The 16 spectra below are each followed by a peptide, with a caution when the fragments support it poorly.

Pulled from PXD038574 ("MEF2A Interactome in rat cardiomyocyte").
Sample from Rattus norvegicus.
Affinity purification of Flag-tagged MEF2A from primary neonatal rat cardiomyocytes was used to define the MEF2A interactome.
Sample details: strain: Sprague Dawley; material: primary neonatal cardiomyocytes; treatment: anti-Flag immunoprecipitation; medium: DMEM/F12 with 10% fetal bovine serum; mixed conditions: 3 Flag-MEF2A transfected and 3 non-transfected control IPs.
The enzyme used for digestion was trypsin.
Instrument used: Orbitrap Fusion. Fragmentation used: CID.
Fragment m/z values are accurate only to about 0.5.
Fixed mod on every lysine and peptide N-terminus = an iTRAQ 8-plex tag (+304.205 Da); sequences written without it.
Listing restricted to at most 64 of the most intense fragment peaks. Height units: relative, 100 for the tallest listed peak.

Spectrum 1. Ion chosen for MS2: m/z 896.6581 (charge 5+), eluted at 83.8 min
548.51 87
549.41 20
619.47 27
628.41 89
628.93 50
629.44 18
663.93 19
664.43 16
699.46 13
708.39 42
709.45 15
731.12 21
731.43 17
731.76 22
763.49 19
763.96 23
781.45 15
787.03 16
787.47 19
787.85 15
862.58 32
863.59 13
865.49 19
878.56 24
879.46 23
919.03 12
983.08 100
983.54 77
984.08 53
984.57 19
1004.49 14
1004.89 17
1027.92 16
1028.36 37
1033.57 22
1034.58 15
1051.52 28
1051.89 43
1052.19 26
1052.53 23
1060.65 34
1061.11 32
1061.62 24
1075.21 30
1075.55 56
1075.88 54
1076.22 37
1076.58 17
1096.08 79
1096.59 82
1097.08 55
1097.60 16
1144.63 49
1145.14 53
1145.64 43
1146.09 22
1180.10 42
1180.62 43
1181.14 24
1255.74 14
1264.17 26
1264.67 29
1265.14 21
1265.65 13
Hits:
1. AEPEKSEGAAEEQPEPAPAPEQEAAAPGPAAGGEAPK as its M+1 isotope | 45%
2. AEPEKSEGAAEEQ[+0.9840]PEPAPAPEQEAAAPGPAAGGEAPK | 20%
3. AEPEKSEGAAEEQPEPAPAPEQ[+0.9840]EAAAPGPAAGGEAPK | 15%
Protein's organism: Rattus norvegicus
Neutral mass: 4478.254 Da (M+1 peak)
Peak identities, assuming the first: 548.51 y2, 619.47 y3, 862.58 y6, 1004.49 y8, 1255.74 y11, 628.41 y11²⁺, 663.93 y12²⁺, 699.46 y13²⁺, 1060.65 y20²⁺, 731.43 b4, 983.08 b13²⁺, 1180.10 b17²⁺, 1264.17 b19²⁺, 787.47 y5-H2O, 1096.08 y21²⁺ or b15²⁺, 1144.63 y22²⁺ or b16²⁺, 549.41 y2 isotope, 863.59 y6 isotope

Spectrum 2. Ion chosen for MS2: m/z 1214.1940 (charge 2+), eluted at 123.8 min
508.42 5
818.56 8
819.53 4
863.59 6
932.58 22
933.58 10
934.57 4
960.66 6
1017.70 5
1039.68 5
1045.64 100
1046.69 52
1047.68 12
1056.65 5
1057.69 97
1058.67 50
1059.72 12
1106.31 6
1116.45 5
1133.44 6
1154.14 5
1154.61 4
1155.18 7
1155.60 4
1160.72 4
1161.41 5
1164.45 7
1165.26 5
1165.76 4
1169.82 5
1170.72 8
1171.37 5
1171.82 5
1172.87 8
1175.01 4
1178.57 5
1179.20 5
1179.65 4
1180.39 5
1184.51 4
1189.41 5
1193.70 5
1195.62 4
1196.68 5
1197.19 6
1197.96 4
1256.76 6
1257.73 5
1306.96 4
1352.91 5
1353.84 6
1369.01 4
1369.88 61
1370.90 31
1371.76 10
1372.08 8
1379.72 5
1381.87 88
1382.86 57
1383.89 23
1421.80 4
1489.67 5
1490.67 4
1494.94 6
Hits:
1. ILSAENIPNLPPGGGLAGK as its M+1 isotope | 55%
2. ILSAEN[+0.9840]IPNLPPGGGLAGK | 15%
3. ILSAENIPN[+0.9840]LPPGGGLAGK | 15%
Protein's organism: Rattus norvegicus
Neutral mass: 2426.373 Da (M+1 peak)
Peak identities, assuming the first: 508.42 y2, 863.59 y7, 960.66 y8, 1057.69 y9, 1170.72 y10, 1381.87 y12, 1494.94 y13, 818.56 b5, 932.58 b6, 1045.64 b7, 1256.76 b9, 1369.88 b10, 1039.68 y9-H2O, 1352.91 b10-NH3, 1017.70 a7, 819.53 b5 isotope, 933.58 b6 isotope, 1046.69 b7 isotope, 1058.67 y9 isotope, 1257.73 b9 isotope, 1353.84 b10-NH3 isotope, 1370.90 b10 isotope, 1382.86 y12 isotope

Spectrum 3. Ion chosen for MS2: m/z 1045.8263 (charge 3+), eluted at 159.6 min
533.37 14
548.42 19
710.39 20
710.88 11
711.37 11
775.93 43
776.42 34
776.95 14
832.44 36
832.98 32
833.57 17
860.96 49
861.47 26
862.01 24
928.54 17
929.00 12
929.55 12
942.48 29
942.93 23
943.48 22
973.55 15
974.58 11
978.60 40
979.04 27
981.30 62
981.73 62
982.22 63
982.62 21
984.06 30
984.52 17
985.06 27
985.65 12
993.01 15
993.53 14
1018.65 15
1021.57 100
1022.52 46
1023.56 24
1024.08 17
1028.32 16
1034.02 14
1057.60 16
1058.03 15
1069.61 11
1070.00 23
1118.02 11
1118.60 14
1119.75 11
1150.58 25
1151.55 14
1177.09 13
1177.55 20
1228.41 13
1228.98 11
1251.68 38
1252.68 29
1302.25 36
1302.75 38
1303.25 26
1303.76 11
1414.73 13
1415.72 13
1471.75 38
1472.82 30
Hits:
1. LDWSHNFTN[+0.9840]MLGYTEPQFTELMR | 50%
2. LDWSHNFTNMLGYTEPQFTELMR as its M+1 isotope | 40%
Neutral mass: 3134.457 Da
Peak identities, assuming the first: 548.42 y4, 1021.57 y8, 1150.58 y9, 1251.68 y10, 1414.73 y11, 1471.75 y12, 1302.25 y21²⁺, 533.37 b2, 1057.60 b6, 710.88 b9²⁺, 776.42 b10²⁺, 832.98 b11²⁺, 861.47 b12²⁺, 942.93 b13²⁺, 993.53 b14²⁺, 1058.03 b15²⁺, 984.52 b14-H2O²⁺, 1022.52 y8 isotope, 1151.55 y9 isotope, 1252.68 y10 isotope, 1472.82 y12 isotope

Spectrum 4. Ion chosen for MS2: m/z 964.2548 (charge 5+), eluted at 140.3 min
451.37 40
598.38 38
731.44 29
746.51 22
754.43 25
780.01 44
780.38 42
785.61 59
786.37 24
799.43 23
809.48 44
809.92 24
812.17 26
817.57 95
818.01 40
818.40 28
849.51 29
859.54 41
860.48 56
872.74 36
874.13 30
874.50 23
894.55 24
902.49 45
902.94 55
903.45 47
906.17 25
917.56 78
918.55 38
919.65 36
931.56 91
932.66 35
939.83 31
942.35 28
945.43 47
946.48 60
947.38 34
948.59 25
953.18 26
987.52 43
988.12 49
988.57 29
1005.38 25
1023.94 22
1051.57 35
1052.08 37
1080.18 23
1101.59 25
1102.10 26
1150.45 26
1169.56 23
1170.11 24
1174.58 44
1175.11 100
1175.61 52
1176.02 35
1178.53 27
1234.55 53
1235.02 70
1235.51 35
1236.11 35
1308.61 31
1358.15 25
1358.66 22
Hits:
1. DYGPRPDADSESDNSDN[+0.9840]NTIFVQGLGEGVSTDQVGEFFK as its M+1 isotope | 45%
2. DYGPR[+0.9840]PDADSESDNSDNNTIFVQ[+0.9840]GLGEGVSTDQVGEFFK | 10%
3. DYGPR[+0.9840]PDADSESDNSDNNTIFVQGLGEGVSTDQ[+0.9840]VGEFFK | 5%
Neutral mass: 4816.238 Da (M+1 peak)
Peak identities, assuming the first: 451.37 y1, 598.38 y2, 874.50 y4, 931.56 y5, 731.44 y10²⁺, 874.13 y13²⁺, 1174.58 y19²⁺, 754.43 b11²⁺, 1178.53 b19²⁺, 1235.02 b20²⁺, 1308.61 b21²⁺, 1358.15 b22²⁺, 1169.56 b19-H2O²⁺, 932.66 y5 isotope

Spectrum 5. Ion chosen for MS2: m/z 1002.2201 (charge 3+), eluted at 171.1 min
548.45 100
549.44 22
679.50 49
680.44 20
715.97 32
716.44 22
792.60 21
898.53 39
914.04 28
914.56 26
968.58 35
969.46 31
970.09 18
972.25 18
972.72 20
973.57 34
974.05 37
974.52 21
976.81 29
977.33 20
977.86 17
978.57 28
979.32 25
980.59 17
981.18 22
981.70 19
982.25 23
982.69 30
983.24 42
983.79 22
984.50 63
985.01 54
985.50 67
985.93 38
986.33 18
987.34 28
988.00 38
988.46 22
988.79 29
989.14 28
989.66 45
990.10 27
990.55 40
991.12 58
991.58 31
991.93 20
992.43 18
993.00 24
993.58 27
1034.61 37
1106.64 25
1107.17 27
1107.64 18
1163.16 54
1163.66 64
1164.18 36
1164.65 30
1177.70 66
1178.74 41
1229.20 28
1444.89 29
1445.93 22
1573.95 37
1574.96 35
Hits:
1. NQLLEQFPGIEPWLNQIMPK as its M+1 isotope | 70%
2. N[+0.9840]QLLEQFPGIEPWLNQIMPK | 5%
Neutral mass: 3003.638 Da (M+1 peak)
Peak identities, assuming the first: 548.45 y2, 679.50 y3, 792.60 y4, 1034.61 y6, 715.97 y9²⁺, 914.04 y13²⁺, 988.00 y14²⁺, 1177.70 b7, 1444.89 b10, 1573.95 b11, 985.50 b14²⁺, 1106.64 b16²⁺, 1163.16 b17²⁺, 978.57 y14-H2O²⁺, 976.81 b14-H2O²⁺, 549.44 y2 isotope, 680.44 y3 isotope, 1178.74 b7 isotope, 1445.93 b10 isotope, 1574.96 b11 isotope

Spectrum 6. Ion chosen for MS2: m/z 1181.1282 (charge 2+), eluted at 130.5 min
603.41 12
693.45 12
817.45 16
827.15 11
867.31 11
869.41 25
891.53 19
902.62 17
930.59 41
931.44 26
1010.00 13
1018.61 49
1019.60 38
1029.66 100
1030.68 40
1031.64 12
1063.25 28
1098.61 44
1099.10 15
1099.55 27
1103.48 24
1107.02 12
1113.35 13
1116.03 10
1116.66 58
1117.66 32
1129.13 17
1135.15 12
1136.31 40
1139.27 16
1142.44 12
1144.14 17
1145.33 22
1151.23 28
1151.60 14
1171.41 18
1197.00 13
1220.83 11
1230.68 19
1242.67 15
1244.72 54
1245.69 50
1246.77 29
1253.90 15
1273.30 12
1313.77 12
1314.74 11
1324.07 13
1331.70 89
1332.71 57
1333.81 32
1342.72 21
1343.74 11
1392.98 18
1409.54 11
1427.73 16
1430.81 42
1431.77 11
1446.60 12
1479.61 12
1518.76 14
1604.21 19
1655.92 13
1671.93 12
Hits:
1. GPTEQLVSPEPEVYEILR as its M+1 isotope | 80%
Neutral mass: 2360.242 Da (M+1 peak)
Peak identities: 693.45 y5, 1018.61 y8, 1244.72 y10, 1331.70 y11, 1430.81 y12, 1671.93 y14, 817.45 b5, 930.59 b6, 1029.66 b7, 1116.66 b8, 1342.72 b10, 1313.77 y11-H2O, 1098.61 b8-H2O, 902.62 a6, 931.44 b6 isotope, 1019.60 y8 isotope, 1030.68 b7 isotope, 1117.66 b8 isotope, 1245.69 y10 isotope, 1332.71 y11 isotope, 1343.74 b10 isotope, 1431.77 y12 isotope

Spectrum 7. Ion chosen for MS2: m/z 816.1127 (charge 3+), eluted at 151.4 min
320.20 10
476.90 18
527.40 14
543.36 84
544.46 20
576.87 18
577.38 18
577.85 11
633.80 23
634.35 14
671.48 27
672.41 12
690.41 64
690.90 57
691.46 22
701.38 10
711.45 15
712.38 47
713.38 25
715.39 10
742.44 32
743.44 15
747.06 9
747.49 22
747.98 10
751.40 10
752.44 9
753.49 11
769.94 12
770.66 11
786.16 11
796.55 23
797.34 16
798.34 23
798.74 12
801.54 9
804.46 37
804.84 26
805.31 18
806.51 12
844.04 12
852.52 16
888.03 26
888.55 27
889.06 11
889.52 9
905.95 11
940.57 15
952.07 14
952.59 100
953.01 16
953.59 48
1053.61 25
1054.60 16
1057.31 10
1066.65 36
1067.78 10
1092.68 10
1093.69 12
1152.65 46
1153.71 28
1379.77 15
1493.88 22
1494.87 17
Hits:
1. TYEELLVNLNPIAQPLASR as its M+1 isotope | 30%
2. TYEELLVNLNPIAQ[+0.9840]PLASR | 10%
Neutral mass: 2445.316 Da (M+1 peak)
Peak identities, assuming the first: 543.36 y5, 671.48 y6, 742.44 y7, 952.59 y9, 476.90 y9²⁺, 1066.65 y10, 753.49 y14²⁺, 940.57 b5, 1053.61 b6, 1152.65 b7, 1379.77 b9, 690.41 b9²⁺, 1493.88 b10, 747.49 b10²⁺, 852.52 b12²⁺, 888.03 b13²⁺, 952.07 b14²⁺, 1057.31 b16²⁺, 1092.68 b17²⁺, 544.46 y5 isotope, 672.41 y6 isotope, 743.44 y7 isotope, 1054.60 b6 isotope, 1067.78 y10 isotope, 1153.71 b7 isotope, 1494.87 b10 isotope

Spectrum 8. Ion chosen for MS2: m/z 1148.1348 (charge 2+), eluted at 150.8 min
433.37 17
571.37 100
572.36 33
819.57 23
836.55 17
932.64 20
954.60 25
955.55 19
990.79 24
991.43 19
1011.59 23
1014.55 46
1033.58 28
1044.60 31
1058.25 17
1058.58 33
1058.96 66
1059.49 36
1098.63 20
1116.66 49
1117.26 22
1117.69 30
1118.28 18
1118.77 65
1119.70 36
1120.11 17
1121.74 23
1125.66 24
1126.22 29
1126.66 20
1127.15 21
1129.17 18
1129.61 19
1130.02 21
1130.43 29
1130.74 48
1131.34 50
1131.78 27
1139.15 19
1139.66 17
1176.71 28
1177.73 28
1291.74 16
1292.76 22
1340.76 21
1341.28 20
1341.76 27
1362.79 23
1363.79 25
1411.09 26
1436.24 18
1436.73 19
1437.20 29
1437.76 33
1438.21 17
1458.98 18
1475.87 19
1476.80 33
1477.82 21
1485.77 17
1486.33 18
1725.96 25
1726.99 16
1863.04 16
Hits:
1. QATTIIADNIIFLSDQAR as its M+1 isotope | 30%
Neutral mass: 2294.255 Da (M+1 peak)
Peak identities: 836.55 y7, 1176.71 y10, 1291.74 y11, 1362.79 y12, 1475.87 y13, 433.37 b1, 819.57 b5, 932.64 b6, 1118.77 b8, 1458.98 b11, 1119.70 b8 isotope

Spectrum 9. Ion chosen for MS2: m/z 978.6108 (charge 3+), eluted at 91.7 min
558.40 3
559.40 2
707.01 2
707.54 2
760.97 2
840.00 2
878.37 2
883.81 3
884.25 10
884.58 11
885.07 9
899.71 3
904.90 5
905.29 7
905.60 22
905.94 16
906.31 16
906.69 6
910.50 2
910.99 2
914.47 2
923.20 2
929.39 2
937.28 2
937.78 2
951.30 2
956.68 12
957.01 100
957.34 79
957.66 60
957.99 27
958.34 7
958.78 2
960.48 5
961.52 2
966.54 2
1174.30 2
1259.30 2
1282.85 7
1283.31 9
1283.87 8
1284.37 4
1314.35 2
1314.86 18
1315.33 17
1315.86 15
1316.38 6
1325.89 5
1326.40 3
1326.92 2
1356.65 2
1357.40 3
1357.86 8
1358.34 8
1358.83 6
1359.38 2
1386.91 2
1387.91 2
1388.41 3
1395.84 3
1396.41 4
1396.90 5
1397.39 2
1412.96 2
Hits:
1. GKFM[+15.9949]KPGKVVLVLAGR as its M+1 isotope | 40%
Neutral mass: 2932.811 Da (M+1 peak)
Peak identities: 1412.96 y11

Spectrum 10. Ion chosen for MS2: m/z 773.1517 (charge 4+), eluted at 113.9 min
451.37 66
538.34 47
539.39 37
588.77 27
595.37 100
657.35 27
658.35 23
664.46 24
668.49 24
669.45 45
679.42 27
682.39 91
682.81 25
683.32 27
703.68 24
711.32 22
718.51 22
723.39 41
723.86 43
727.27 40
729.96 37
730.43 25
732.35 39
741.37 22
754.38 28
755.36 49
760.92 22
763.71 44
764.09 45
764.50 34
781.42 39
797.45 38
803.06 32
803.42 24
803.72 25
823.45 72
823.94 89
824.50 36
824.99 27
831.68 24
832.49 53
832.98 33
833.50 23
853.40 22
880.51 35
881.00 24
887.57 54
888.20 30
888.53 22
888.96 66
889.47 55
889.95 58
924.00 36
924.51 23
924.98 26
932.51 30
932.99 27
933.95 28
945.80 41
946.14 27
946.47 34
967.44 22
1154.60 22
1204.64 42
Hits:
1. YEHDDIVSTVTVLSSGTQAVSGSK as its M+1 isotope | 45%
2. YEHDDIVSTVTVLSSGTQ[+0.9840]AVSGSK | 35%
The extra dalton could be deamidation or an isotope peak.
Neutral mass: 3088.578 Da (M+1 peak)
Peak identities, assuming the first: 451.37 y1, 538.34 y2, 595.37 y3, 682.39 y4, 781.42 y5, 588.77 b7²⁺, 682.81 b9²⁺, 732.35 b10²⁺, 832.49 b12²⁺, 888.96 b13²⁺, 932.51 b14²⁺, 1154.60 b19²⁺

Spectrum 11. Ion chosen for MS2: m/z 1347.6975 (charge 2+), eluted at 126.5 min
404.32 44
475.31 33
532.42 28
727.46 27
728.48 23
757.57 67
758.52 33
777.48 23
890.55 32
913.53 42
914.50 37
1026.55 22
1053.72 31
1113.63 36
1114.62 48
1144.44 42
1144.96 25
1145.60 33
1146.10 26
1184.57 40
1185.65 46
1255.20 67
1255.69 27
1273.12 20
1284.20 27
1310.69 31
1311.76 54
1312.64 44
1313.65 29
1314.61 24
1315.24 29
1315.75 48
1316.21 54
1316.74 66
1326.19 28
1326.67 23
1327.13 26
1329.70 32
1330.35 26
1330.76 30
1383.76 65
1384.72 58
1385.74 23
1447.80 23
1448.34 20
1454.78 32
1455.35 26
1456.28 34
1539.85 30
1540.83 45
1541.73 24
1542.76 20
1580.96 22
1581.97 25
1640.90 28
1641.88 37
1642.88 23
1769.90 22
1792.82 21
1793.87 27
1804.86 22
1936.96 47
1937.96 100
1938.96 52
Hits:
1. VAGPQPAQTGVAQ[+0.9840]ASLGEYLFER | 45%
2. VAGPQPAQTGVAQASLGEYLFER as its M+1 isotope | 40%
Neutral mass: 2693.380 Da
Peak identities, assuming the first: 727.46 y5, 913.53 y7, 1026.55 y8, 1113.63 y9, 1184.57 y10, 1313.65 y11, 1384.72 y12, 1540.83 y14, 1641.88 y15, 1769.90 y16, 1937.96 y18, 1146.10 y22²⁺, 404.32 b1, 475.31 b2, 532.42 b3, 757.57 b5, 1053.72 b8, 1310.69 b11, 1581.97 b14, 1640.90 a15, 758.52 b5 isotope, 1314.61 y11 isotope, 1385.74 y12 isotope, 1541.73 y14 isotope, 1642.88 y15 isotope, 1938.96 y18 isotope

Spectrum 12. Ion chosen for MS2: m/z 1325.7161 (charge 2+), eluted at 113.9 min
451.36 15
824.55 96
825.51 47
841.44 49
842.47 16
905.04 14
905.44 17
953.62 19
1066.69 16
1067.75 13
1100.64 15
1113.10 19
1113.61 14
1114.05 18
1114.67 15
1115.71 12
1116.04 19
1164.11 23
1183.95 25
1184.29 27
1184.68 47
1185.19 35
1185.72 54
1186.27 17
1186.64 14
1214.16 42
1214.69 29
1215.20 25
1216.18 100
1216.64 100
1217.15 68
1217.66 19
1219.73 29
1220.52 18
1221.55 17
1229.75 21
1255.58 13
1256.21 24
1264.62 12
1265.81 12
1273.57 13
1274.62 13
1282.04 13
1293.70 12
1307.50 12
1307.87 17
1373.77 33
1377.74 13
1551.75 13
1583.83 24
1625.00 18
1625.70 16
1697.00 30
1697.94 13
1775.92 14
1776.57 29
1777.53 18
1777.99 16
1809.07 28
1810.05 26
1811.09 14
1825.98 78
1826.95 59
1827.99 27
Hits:
1. YEEDKFYLEPYLK as its M+1 isotope | 99%
Monoisotopic mass: 2648.4506 Da
Bonds covered: 6 of 12
Neutral mass: 2649.418 Da (M+1 peak)
Peak identities: 451.36 y1, 824.55 y4, 953.62 y5, 1066.69 y6, 1229.75 y7, 1809.07 y9, 841.44 b4, 1583.83 b7, 1697.00 b8, 1825.98 b9, 825.51 y4 isotope, 842.47 b4 isotope, 1067.75 y6 isotope, 1697.94 b8 isotope, 1810.05 y9 isotope, 1826.95 b9 isotope

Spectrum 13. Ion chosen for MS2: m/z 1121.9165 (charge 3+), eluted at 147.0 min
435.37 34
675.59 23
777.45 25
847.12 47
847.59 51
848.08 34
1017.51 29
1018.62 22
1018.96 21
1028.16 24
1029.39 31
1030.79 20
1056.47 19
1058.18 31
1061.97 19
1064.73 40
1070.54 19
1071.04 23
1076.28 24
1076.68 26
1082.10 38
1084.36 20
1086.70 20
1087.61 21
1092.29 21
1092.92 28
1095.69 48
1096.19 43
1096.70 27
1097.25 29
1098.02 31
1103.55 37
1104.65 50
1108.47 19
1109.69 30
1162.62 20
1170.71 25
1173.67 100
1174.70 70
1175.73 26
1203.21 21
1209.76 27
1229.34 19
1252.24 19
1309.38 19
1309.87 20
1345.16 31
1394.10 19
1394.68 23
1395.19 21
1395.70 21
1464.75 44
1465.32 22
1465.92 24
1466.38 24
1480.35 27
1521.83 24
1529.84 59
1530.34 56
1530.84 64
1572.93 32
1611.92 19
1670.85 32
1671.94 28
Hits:
1. TGIVN[+0.9840]AWTASSYDSKPWIQVDFLR | 50%
2. TGIVNAWTASSYDSKPWIQVDFLR as its M+1 isotope | 35%
The extra dalton could be deamidation or an isotope peak.
Protein's organism: Rattus norvegicus
Neutral mass: 3362.728 Da
Peak identities, assuming the first: 777.45 y6, 1076.68 y8, 1173.67 y9, 847.12 y11²⁺, 1029.39 y14²⁺, 1108.47 y16²⁺, 1252.24 y18²⁺, 1345.16 y20²⁺, 1394.68 y21²⁺, 675.59 b4, 1096.19 b15²⁺, 1465.32 b21²⁺, 1529.84 b22-H2O²⁺, 435.37 y3 or a2, 1174.70 y9 isotope

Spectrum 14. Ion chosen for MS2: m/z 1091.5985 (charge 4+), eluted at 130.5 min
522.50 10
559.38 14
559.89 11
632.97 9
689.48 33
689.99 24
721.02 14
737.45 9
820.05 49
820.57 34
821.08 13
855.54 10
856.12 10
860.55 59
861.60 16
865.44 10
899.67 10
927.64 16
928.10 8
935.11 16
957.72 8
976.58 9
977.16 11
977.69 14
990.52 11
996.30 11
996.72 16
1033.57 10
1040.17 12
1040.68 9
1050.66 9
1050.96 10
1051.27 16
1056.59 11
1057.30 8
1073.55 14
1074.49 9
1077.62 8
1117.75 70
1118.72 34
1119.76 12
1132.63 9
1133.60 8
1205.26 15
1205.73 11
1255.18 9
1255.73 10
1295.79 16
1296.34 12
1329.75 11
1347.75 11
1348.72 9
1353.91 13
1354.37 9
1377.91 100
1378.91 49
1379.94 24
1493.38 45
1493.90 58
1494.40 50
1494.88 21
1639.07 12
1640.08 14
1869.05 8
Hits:
1. ASPATQPPPLLPPSNPGPDATVVGSAPTPLLPPSATAAAK as its M+1 isotope | 65%
2. ASPATQPPPLLPPSN[+0.9840]PGPDATVVGSAPTPLLPPSATAAAK | 10%
The extra dalton could be deamidation or an isotope peak.
Neutral mass: 4362.365 Da (M+1 peak)
Peak identities, assuming the first: 522.50 y2, 1117.75 y9, 559.38 y9²⁺, 721.02 y12²⁺, 1639.07 y14, 820.05 y14²⁺, 855.54 y15²⁺, 927.64 y17²⁺, 977.16 y18²⁺, 1077.62 y20²⁺, 1295.79 y25²⁺, 1493.38 y29²⁺, 860.55 b6, 957.72 b7, 1377.91 b11, 689.48 b11²⁺, 1205.73 b22²⁺, 1255.18 b23²⁺, 1353.91 b26-H2O²⁺, 861.60 b6 isotope, 1118.72 y9 isotope, 1378.91 b11 isotope, 1640.08 y14 isotope

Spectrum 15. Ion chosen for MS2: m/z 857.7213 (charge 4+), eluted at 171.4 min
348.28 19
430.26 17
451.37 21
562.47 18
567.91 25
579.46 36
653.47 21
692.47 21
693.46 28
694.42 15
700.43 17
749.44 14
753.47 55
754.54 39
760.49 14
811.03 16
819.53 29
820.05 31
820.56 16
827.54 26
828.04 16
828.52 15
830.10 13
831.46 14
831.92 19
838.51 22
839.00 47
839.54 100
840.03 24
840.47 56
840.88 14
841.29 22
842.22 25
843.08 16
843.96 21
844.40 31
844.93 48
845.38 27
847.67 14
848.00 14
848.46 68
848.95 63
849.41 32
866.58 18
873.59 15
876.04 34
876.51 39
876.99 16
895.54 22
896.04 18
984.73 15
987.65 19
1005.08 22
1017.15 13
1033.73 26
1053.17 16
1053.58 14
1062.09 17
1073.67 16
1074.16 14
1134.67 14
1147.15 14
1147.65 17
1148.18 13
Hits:
1. NLEVLNFFNNQIEELPTQISSLQK as its M+1 isotope | 40%
2. NLEVLNFFNN[+0.9840]QIEELPTQISSLQK | 15%
3. NLEVLNFFN[+0.9840]NQIEELPTQISSLQK | 15%
4. NLEVLNFFNNQ[+0.9840]IEELPTQISSLQK | 10%
Neutral mass: 3426.856 Da (M+1 peak)
Peak identities, assuming the first: 451.37 y1, 579.46 y2, 692.47 y3, 866.58 y5, 839.00 y12²⁺, 895.54 y13²⁺, 1073.67 y16²⁺, 1147.15 y17²⁺, 760.49 b4, 873.59 b5, 987.65 b6, 1134.67 b7, 876.04 b12²⁺, 1005.08 b14²⁺

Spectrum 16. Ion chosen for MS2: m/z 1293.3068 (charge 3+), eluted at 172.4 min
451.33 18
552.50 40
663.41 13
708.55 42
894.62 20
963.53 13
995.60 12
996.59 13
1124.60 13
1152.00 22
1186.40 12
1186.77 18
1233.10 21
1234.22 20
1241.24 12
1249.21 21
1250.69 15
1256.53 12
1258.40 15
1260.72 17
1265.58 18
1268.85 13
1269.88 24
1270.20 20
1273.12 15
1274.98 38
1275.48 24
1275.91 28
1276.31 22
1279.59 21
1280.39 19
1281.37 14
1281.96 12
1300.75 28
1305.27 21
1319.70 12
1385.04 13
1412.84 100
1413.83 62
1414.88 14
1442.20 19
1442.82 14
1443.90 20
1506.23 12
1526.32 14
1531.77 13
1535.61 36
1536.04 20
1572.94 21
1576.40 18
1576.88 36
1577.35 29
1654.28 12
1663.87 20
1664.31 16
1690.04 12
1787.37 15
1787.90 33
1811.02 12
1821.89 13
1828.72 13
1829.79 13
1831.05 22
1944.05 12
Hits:
1. SGTIFDN[+0.9840]FLITNDEAYAEEFGNETWGVTK | 50%
2. SGTIFDNFLITNDEAYAEEFGN[+0.9840]ETWGVTK | 15%
3. SGTIFDNFLITN[+0.9840]DEAYAEEFGNETWGVTK | 10%
4. SGTIFDNFLITNDEAYAEEFGNETWGVTK as its M+1 isotope | 5%
Neutral mass: 3876.899 Da
Peak identities, assuming the first: 451.33 y1, 552.50 y2, 708.55 y4, 894.62 y5, 995.60 y6, 1124.60 y7, 1442.82 y10, 1233.10 y19²⁺, 663.41 b4, 1300.75 b9, 1944.05 b15, 1442.20 b23²⁺, 1663.87 b27²⁺, 963.53 b15-H2O²⁺, 1576.88 b25-H2O²⁺